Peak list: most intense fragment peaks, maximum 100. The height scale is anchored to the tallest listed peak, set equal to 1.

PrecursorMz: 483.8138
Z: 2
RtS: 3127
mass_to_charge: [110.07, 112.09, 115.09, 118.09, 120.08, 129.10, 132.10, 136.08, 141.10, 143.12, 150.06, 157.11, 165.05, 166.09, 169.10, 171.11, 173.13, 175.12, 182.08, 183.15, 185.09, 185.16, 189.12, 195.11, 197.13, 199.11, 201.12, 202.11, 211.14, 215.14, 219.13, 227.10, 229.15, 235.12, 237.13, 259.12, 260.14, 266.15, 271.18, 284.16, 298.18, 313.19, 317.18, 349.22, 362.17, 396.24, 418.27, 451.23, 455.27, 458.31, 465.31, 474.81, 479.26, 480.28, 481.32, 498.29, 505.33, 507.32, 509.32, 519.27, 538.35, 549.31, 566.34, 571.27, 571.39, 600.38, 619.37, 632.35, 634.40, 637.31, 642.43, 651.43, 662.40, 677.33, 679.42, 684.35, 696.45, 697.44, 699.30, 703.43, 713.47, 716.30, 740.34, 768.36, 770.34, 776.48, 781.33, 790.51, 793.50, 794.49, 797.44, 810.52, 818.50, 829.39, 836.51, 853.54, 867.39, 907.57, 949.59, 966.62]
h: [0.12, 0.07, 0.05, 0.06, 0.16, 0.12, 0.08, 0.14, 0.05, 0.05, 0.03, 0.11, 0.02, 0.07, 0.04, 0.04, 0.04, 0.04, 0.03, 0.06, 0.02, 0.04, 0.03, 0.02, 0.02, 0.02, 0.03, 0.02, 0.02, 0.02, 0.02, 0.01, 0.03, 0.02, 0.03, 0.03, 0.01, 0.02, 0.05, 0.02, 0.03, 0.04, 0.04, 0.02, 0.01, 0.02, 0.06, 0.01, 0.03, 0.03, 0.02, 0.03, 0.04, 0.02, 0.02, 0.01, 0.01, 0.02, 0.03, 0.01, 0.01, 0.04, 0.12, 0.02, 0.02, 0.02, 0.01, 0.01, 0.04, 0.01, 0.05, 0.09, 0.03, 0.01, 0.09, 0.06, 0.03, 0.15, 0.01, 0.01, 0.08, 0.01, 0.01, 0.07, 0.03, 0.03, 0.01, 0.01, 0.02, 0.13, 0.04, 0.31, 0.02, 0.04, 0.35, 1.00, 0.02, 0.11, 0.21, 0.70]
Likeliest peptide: RPAALGLRL
ID confidence: 99%
Modified residues: none; Elemental formula: C43H79N15O10; Precursor error: -0.4 ppm; Matched intensity: 31%; Bond coverage: 8 of 8; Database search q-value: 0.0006; Measured neutral mass: 965.613 Da; Order not fixed by the main ion series: none
What each peak is: 966.62: p+; 810.52: y8+; 566.34: b6+; 679.42: b7+; 651.43: a7+; 713.47: y7+; 132.10: y1+; 112.09: imm R-NH3; 418.27: b8++; 642.43: y6+; 271.18: y2-NH3+; 549.31: b6-NH3+; 509.32: b5+; 662.40: b7-NH3+; 458.31: y4+; 474.81: p-H2O++; 237.13: b2-NH3+; 818.50: b8-NH3+; 481.32: a5+; 571.39: y5+; 793.50: y8-NH3+; 538.35: a6+

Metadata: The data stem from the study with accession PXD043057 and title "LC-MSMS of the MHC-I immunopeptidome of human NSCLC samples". Sample species: Homo sapiens. Sample conditions: material: lung tumor tissue; clinical group: non-small cell lung carcinoma; extract: MHC class I immunoprecipitation (W6/32), eluted peptides. Note that the peptides were measured with no protease digestion. The instrument was orbitrap.